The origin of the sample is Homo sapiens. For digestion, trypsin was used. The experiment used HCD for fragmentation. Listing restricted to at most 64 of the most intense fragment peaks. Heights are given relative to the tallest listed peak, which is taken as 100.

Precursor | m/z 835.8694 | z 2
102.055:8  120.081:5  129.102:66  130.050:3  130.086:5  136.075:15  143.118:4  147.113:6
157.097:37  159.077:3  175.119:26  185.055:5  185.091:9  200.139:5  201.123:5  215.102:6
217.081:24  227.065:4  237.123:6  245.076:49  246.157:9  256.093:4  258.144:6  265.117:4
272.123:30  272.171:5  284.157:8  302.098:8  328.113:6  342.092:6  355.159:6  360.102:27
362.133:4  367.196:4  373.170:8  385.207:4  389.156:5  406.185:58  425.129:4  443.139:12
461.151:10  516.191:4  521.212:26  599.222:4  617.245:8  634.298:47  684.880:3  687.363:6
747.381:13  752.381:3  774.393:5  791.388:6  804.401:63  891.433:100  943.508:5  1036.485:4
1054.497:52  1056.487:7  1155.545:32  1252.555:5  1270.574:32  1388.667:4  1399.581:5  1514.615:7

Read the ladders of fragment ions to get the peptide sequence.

The precursor, m/z 835.8694 with charge state 2+, has neutral mass 1669.724 Da.

y series, read from the C-terminus, beginning at water plus a proton (19.018):
y1 175.119: +156.101 = R
y2 246.157: +71.038 = A
y3 406.185: +160.028 = C(+57.02)
y4 521.212: +115.027 = D
y5 634.298: +113.086 = L/I
y6 747.381: +113.083 = L/I
y7 804.401: +57.020 = G
y8 891.433: +87.032 = S
y9 1054.497: +163.064 = Y
y10 1155.545: +101.048 = T
y11 1270.574: +115.029 = D
The gap from the last y ion to the whole peptide (MH+) is 400.16, which corresponds to a gap, not read here

b ions: N-terminus first, starting mass one proton (1.007):
b? 157.097: +156.090 = tentatively R, or G + V, order unknown
b? 272.123: +115.026 = possibly D
b? 516.191: +244.068 = tentatively D + E, order unknown
b? 617.245: +101.054 = T

Between the cleavages of b 272.123 and y 1270.574, by the precursor mass: 129.04 = E

That gives [156.090 Da][115.026 Da]EDTYSGLLDC(cam)AR; these steps do not settle the rest. I and L are not distinguished.

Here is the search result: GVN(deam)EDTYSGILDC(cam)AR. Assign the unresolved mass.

156.090 Da is GV, whose residues add up to 156.090.
115.026 Da is N(deam), whose residues add up to 115.027.
Total: 1669.725 Da calculated, 1669.724 Da from the precursor.

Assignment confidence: 0.99
Fragment matches:
175.119  y1 +R
246.157  y2 +A
406.185  y3 +C(cam)
521.212  y4 +D
634.298  y5 +L
747.381  y6 +I
804.401  y7 +G
891.433  y8 +S
1054.497  y9 +Y
1155.545  y10 +T
1270.574  y11 +D
157.097  b2 +GV
272.123  b3 +N(deam)
516.191  b5 +ED
617.245  b6 +T
389.156  y3-NH3
1036.485  y9-H2O
1252.555  y11-H2O
129.102  a2
215.102  VN(deam) internal
217.081  DT internal
227.065  N(deam)E-H2O internal
237.123  TY-CO internal
245.076  N(deam)E internal
258.144  SGI internal
265.117  TY internal
342.092  N(deam)ED-H2O internal
360.102  N(deam)ED internal
461.151  N(deam)EDT internal
102.055  E immonium
136.075  Y immonium